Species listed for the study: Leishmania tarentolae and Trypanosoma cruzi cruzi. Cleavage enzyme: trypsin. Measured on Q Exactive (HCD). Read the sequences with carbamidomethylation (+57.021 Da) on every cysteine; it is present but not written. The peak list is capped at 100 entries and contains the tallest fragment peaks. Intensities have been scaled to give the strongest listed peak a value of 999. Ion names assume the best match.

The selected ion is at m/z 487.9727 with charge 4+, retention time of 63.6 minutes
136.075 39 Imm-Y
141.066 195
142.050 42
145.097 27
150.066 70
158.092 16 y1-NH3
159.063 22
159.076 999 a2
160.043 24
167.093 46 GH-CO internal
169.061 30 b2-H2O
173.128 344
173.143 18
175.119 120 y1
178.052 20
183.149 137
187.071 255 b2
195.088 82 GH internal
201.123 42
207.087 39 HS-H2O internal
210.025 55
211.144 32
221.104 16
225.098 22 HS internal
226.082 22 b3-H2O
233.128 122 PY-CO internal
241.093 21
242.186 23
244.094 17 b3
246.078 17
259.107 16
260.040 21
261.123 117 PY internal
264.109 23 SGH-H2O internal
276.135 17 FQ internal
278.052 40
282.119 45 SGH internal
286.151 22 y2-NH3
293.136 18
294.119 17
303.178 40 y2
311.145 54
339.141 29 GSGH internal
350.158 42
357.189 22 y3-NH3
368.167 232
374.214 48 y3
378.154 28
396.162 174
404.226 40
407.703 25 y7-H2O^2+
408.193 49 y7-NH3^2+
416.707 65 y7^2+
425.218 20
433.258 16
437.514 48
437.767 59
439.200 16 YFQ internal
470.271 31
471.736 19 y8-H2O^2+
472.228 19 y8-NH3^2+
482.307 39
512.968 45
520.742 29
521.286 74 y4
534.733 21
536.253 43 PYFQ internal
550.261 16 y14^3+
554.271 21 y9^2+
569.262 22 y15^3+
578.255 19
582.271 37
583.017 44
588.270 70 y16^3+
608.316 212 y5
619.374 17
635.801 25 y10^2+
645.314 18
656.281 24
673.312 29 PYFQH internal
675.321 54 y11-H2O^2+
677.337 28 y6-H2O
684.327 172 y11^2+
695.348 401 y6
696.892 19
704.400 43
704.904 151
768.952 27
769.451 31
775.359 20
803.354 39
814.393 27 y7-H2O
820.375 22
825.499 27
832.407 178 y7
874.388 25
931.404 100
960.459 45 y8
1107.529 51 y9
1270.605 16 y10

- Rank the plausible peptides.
  DAGGSGHPYFQHSSFAQR
Est. probability: 99%

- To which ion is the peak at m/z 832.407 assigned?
  m/z 832.407 is identified as y7, representing the last 7 residues (HSSFAQR), charge 1+.